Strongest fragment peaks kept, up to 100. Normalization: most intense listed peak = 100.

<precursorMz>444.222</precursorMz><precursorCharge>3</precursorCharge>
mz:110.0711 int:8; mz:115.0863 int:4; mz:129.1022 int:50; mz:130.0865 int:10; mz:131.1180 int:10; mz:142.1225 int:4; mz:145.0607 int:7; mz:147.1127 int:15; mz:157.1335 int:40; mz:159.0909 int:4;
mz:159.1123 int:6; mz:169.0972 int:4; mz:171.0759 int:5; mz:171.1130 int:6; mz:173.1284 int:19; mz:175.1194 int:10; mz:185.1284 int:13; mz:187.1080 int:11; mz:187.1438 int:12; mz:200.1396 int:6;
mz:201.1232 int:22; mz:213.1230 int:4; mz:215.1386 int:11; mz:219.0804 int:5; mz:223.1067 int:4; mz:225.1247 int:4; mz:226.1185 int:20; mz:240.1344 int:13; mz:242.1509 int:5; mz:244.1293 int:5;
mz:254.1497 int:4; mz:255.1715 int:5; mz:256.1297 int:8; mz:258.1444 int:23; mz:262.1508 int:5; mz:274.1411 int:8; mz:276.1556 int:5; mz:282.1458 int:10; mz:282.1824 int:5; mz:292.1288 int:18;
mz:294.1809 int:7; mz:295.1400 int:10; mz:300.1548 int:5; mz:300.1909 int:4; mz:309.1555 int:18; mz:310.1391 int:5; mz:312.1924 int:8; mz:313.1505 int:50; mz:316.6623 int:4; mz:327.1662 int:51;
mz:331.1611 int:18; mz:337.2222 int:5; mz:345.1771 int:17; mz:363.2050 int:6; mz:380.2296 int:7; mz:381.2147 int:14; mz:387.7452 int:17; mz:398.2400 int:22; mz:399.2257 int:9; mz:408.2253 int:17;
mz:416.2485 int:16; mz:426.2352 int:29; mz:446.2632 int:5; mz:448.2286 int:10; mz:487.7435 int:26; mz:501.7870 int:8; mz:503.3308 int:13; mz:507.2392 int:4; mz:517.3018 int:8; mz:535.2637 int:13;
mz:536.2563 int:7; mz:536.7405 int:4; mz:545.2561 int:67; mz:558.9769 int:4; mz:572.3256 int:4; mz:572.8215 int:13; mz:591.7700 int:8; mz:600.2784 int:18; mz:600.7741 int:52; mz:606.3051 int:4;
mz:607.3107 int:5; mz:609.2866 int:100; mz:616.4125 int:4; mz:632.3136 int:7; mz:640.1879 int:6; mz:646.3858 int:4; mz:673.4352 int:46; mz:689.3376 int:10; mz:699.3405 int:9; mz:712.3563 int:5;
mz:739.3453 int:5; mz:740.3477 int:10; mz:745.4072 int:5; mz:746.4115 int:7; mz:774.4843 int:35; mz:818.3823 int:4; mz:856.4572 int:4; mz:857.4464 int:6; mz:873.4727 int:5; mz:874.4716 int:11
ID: LQDREGPSWSR (99%)
Elemental formula: C56H87N19O19
Calculated monoisotopic mass: 1329.6426 Da
Cleavages seen: 10 of 10
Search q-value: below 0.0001
Protein: ABC transporter related (Amuc_0963, B2UQR0)
Position in protein: 240-250
Ion assignments:
175.12 → y1
262.15 → y2
448.23 → y3
535.26 → y4
632.31 → y5
316.66 → y5^2+
689.34 → y6
345.18 → y6^2+
818.38 → y7
487.74 → y8^2+
545.26 → y9^2+
609.29 → y10^2+
242.15 → b2
699.34 → b6
536.26 → y9-18^2+
536.74 → y9-17^2+
600.28 → y10-18^2+
600.77 → y10-17^2+
225.12 → b2-17
313.15 → b5-17^2+
159.09 → imm W
Likely interfering peptide: ALAAKQEVAGIEK (3+), giving y1 147.11, b2 185.13, y2 276.16, y4 446.26, y5 517.30, y7 745.41, y8 873.47

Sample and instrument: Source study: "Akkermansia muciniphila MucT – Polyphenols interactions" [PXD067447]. The origin of the sample is Akkermansia muciniphila ATCC BAA-835. Experimental condition: strain: MucT (ATCC BAA-835); material: cells; medium: basal medium; treatment: vehicle control; time: 12 h. For digestion, trypsin was used. Measured on Orbitrap Exploris 480 (HCD).